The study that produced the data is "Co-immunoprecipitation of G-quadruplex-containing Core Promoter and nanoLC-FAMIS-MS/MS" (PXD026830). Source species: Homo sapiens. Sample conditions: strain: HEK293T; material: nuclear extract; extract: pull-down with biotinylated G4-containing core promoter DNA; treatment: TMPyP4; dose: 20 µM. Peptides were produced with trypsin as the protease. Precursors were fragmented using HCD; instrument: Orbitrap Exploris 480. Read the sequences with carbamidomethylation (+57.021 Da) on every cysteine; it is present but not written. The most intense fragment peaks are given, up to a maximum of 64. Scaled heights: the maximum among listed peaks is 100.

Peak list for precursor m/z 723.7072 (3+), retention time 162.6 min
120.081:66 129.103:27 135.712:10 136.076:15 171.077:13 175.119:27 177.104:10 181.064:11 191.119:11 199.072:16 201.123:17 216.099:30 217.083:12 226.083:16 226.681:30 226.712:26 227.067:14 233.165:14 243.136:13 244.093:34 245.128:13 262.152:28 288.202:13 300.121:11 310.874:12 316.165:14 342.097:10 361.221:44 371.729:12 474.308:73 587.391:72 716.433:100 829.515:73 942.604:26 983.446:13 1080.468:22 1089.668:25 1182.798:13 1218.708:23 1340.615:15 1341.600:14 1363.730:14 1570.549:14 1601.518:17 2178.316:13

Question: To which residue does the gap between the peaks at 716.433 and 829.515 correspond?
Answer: The match is leucine or isoleucine (L/I): gap 113.082, residue mass 113.084.

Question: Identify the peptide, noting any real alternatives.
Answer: NEDTTFDKEFLLELLVSR 99%

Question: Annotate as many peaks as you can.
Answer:
120.08	Imm-F
175.12	y1
199.07	internal-DT-H2O
216.10	a2
217.08	internal-DT
226.08	b2-H2O
227.07	b2-NH3
243.14	internal-LE
244.09	b2
245.13	y2-NH3
262.15	y2
342.10	b3-NH3
361.22	y3
474.31	y4
587.39	y5
716.43	y6
829.52	y7
942.60	y8
1080.47	b9
1089.67	y9
1218.71	y10
1340.62	b11

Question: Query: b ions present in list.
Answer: b2, b9 and b11.

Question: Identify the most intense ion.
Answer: At m/z 716.433 the ion is y6, which denotes the last 6 residues (ELLVSR), charge 1+.

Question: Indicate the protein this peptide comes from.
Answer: RNA helicase aquarius (AQR, O60306), residues 393 to 410.

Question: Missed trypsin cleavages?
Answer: The number of missed sites is 1: after K8.